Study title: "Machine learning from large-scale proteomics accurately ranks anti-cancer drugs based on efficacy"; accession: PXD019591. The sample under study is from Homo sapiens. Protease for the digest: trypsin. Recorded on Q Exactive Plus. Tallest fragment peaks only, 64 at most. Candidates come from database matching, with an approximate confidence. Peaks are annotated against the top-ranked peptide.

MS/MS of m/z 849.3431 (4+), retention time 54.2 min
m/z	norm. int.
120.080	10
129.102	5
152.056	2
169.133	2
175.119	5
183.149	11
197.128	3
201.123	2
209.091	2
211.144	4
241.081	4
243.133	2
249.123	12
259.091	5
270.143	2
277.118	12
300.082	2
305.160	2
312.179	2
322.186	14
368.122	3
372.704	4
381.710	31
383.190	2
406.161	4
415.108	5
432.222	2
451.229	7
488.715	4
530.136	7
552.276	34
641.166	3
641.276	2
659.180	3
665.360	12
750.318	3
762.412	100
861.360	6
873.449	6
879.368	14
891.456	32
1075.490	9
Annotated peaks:
175.119 y1
322.186 y2
451.229 y3
552.276 y4
665.360 y5
762.412 y6
381.710 y6++
891.456 y7
277.118 b2
406.161 b3
879.368 b7
488.715 b8++
1075.490 b9
305.160 y2-NH3
372.704 y6-H2O++
873.449 y7-H2O
861.360 b7-H2O
249.123 a2
169.133 int PV-CO
183.149 int PI-CO
197.128 int PV
211.144 int PI
241.081 int EE-H2O
259.091 int EE
383.190 int PVAD
641.276 int PVADEE
120.080 Imm-F
Proposed peptide: FEEESKEPVADEEEEDS[Phospho]DDDVEPITEFR
Conf.: very likely
Modifications: phosphorylation on S17
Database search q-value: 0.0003
Protein match: Methylosome subunit pICln (CLNS1A, P54105)
Position in protein: 86-113